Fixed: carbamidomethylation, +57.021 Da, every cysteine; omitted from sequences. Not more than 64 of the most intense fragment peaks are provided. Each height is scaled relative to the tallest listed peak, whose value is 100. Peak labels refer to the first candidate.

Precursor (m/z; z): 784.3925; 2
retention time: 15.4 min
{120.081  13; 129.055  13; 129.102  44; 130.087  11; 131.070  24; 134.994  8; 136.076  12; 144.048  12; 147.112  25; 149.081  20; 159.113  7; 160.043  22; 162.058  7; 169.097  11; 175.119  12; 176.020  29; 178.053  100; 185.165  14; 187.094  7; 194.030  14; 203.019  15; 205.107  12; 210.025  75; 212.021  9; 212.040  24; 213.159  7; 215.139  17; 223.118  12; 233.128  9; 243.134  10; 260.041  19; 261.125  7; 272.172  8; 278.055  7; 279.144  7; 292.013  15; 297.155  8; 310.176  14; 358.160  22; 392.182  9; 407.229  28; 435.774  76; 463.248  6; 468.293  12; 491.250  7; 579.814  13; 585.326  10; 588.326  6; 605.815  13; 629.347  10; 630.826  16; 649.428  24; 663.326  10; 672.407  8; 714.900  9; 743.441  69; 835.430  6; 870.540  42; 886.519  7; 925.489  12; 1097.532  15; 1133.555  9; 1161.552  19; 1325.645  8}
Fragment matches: y1-H2O 129.102; y1-NH3 130.087; imm. Y 136.076; y1 147.112; a2 215.139; b2 243.134; y2 310.176; b3 358.160; y3 407.229; y7++ 463.248; y10++ 605.815; y11++ 663.326; y7 925.489; y9 1097.532; a10 1133.555; b10 1161.552; y11 1325.645
Suggested sequence: LEDLGDQRYAPYK
Estimated confidence: confident
Other contenders: none found
PTMs: none | Theoretical neutral mass: 1566.7678 Da | Intensity explained: 24% | Taxon: Mus musculus

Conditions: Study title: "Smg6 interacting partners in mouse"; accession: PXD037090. The sample derives from Mus musculus. Conditions of this sample: material: testis lysate; treatment: immunoprecipitation with anti-SMG7. Proteins were digested with trypsin. The peptide ions were fragmented by HCD; the mass spectrometer was LTQ Orbitrap Elite.